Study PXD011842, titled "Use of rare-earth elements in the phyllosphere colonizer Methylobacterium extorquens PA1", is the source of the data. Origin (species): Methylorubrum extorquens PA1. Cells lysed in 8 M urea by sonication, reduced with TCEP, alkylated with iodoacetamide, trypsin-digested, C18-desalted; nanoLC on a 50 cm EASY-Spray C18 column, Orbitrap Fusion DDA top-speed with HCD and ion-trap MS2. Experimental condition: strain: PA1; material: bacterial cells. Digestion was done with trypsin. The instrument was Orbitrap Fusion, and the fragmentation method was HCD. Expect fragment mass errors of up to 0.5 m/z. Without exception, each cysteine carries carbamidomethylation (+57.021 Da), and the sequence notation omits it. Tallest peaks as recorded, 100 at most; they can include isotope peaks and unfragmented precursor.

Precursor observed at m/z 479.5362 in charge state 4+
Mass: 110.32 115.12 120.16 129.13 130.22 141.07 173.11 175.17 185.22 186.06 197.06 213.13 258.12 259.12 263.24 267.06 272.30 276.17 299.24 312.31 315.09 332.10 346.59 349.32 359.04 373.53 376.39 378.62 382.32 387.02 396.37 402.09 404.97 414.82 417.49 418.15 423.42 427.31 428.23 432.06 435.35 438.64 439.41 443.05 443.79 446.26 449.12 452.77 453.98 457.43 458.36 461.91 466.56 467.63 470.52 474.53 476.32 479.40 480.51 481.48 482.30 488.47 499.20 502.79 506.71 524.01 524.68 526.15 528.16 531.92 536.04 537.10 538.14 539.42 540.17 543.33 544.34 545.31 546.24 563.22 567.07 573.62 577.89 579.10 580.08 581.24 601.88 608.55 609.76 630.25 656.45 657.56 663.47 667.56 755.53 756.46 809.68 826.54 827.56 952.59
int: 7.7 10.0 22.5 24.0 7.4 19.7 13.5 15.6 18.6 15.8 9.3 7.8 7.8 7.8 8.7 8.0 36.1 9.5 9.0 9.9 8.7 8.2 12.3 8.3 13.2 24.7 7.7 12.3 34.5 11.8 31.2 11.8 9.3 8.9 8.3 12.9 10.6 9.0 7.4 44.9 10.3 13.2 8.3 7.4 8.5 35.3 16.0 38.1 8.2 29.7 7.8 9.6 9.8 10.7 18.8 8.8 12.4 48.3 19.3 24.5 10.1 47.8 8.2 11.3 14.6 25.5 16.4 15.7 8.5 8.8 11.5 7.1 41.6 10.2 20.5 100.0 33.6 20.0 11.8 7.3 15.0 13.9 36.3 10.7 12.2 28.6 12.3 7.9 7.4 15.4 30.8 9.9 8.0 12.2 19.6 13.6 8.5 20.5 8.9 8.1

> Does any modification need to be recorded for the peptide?
No, nothing to report.

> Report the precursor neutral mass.
Taking the proton mass 1.00728 off the m/z and then multiplying by 4 gives 1914.116 Da.

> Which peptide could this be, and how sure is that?
1) GGALVTRPLSHAVLPGITR | 0.99

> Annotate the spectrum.
y5+ (543.33), y5++ (272.30), y4+ (446.26), y5+ iso1 (544.34), y6+ (656.45), y8+ (826.54), y7+ (755.53), y1+ (175.17), b2+ (115.12), y6+ iso1 (657.56), y2+ (276.17), b4+ (299.24), y8+ iso1 (827.56), b10+ (952.59), y2-H2O+ (258.12)